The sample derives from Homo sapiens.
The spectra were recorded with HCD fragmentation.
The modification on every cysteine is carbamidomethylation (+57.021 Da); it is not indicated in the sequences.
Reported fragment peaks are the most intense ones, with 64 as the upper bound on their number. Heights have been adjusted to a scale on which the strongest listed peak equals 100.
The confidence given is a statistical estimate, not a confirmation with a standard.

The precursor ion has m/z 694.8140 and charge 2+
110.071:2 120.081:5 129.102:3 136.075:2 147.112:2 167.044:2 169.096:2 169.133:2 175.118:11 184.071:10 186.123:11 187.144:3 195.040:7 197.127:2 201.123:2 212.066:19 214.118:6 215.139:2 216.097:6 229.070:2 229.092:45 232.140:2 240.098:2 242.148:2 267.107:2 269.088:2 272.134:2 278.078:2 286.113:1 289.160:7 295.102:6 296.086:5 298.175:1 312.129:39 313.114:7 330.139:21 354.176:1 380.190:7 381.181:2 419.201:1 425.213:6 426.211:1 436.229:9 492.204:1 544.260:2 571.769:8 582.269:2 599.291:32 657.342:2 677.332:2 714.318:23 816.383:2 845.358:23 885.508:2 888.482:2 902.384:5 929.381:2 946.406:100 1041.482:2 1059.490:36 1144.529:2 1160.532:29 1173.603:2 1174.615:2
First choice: NNTITMDYFNR
Reliability: very strong, 99%
Runners-up: none
Modified residues: none
Molecular formula: C59H89N17O20S
Theoretical neutral mass: 1387.6190 Da
Mass error: -4.0 ppm
Bonds covered: 9 of 10
Protein match: Transmembrane protein 108 (TMEM108, Q6UXF1)
Taxon: Homo sapiens
Peak identities: 946.41: y7, 229.09: b2, 312.13: b3-H2O, 1059.49: y8, 599.29: y4, 1160.53: y9, 845.36: y6, 714.32: y5, 330.14: b3, 212.07: b2-NH3, 175.12: y1, 436.23: y3, 571.77: y9-H2O(2+), 313.11: b3-NH3, 289.16: y2, 425.21: b4-H2O, 216.10: int. NT, 120.08: Imm-F, 187.14: int. TI-CO, 215.14: int. TI, 929.38: y7-NH3, 272.13: y2-NH3, 1041.48: y8-H2O, 136.08: Imm-Y, 197.13: int. TI-H2O, 582.27: y4-NH3, 419.20: y3-NH3